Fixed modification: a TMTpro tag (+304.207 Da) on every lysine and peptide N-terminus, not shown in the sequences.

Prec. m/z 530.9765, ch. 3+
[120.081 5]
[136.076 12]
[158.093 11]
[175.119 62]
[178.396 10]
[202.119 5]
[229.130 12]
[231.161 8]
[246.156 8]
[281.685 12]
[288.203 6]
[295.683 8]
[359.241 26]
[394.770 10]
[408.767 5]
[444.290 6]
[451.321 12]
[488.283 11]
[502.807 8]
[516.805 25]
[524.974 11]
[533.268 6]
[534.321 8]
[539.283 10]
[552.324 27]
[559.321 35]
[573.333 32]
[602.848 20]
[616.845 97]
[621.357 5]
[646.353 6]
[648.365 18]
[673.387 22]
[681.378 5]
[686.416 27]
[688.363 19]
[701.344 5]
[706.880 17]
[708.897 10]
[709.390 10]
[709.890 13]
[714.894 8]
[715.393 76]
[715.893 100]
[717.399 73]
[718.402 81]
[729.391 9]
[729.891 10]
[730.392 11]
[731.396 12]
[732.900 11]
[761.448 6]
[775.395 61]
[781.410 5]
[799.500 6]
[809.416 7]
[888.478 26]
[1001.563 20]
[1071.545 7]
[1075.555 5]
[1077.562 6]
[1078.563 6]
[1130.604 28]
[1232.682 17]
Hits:
1. RELLSEAEIAR - 0.99
Modified residues: only the fixed ones; Elemental formula: C62[13C]7H120N18[15N]2O22; Mass error: +0.9 ppm; Explained intensity: 48%; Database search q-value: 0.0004; Precursor neutral mass: 1589.908 Da; Order taken from the database: none
Annotated peaks:
[120.081 5] n/a
[136.076 12] n/a
[158.093 11] y1-NH3
[175.119 62] y1
[178.396 10] n/a
[202.119 5] n/a
[229.130 12] y2-NH3
[231.161 8] b1++
[246.156 8] y2
[281.685 12] n/a
[288.203 6] n/a
[295.683 8] b2++
[359.241 26] y3
[394.770 10] n/a
[408.767 5] b4++
[444.290 6] n/a
[451.321 12] n/a
[488.283 11] y4
[502.807 8] n/a
[516.805 25] b6++
[524.974 11] prec-H2O+++
[533.268 6] n/a
[534.321 8] n/a
[539.283 10] n/a
[552.324 27] b7++
[559.321 35] y5
[573.333 32] b2-NH3
[602.848 20] n/a
[616.845 97] b8++
[621.357 5] n/a
[646.353 6] n/a
[648.365 18] n/a
[673.387 22] b9++
[681.378 5] n/a
[686.416 27] b3-NH3
[688.363 19] y6
[701.344 5] n/a
[706.880 17] n/a
[708.897 10] n/a
[709.390 10] n/a
[709.890 13] n/a
[714.894 8] n/a
[715.393 76] n/a
[715.893 100] n/a
[717.399 73] n/a
[718.402 81] n/a
[729.391 9] n/a
[729.891 10] n/a
[730.392 11] n/a
[731.396 12] n/a
[732.900 11] n/a
[761.448 6] n/a
[775.395 61] y7
[781.410 5] n/a
[799.500 6] b4-NH3
[809.416 7] n/a
[888.478 26] y8
[1001.563 20] y9
[1071.545 7] n/a
[1075.555 5] n/a
[1077.562 6] n/a
[1078.563 6] n/a
[1130.604 28] y10
[1232.682 17] b8

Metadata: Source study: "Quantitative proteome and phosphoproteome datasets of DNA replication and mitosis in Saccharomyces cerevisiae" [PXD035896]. The sample originates from Saccharomyces cerevisiae. The sample: strain: W303; material: cells; genotype: wild type; medium: YEPD (yeast extract, peptone, glucose); method: TMT isobaric labelling. Digestion protease: trypsin. The technique used to fragment the peptides was HCD.